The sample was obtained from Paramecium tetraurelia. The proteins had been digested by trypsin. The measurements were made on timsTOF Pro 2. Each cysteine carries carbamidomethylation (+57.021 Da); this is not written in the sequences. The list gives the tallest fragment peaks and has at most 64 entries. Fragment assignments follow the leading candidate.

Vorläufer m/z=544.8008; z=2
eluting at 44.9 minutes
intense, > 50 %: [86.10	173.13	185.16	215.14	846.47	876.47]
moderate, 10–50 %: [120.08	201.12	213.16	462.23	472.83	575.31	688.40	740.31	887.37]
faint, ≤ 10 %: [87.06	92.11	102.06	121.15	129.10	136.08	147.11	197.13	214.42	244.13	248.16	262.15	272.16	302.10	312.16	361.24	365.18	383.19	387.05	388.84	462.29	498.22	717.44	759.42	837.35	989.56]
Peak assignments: y2 +SR (262.15); y4 +AE (462.23); y5 +L (575.31); y6 +I (688.40); y7 +A (759.42); y8 +S (846.47); b3-H2O (312.16); b4-H2O (383.19); a1 (102.06); a2 (215.14); int. ISA (272.16); immonium L/I (86.10)
Likeliest peptide: EISAILAESR
ID confidence: 99%
Other contenders: none
Mass error: -0.3 ppm | Share of listed intensity explained: 40% | Bonds covered: 6 of 9 | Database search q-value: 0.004